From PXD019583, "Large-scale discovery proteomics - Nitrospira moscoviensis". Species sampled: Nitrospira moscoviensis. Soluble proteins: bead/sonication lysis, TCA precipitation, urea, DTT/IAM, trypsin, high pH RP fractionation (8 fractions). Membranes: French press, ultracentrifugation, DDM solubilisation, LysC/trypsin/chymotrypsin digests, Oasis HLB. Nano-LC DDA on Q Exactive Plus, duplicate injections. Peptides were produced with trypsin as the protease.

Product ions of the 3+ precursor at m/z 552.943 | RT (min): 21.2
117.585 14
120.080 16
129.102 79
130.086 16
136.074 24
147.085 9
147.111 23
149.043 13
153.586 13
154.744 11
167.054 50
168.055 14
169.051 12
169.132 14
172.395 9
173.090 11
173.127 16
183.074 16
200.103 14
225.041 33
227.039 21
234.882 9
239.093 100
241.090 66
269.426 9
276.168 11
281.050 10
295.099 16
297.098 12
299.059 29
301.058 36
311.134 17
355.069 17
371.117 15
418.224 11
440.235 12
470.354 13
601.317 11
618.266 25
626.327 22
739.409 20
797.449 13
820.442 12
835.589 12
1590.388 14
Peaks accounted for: immonium F at 120.080; y1-H2O at 129.102; y1-NH3 at 130.086; immonium Y at 136.074; y1 at 147.111; b2-NH3 at 183.074; b2 at 200.103; b3-NH3 at 311.134; y7 at 820.442
Likeliest peptide: AQQAFYQHGLQHTK
Confidence in the match: weak, 60%
Precursor neutral mass: 1655.807 Da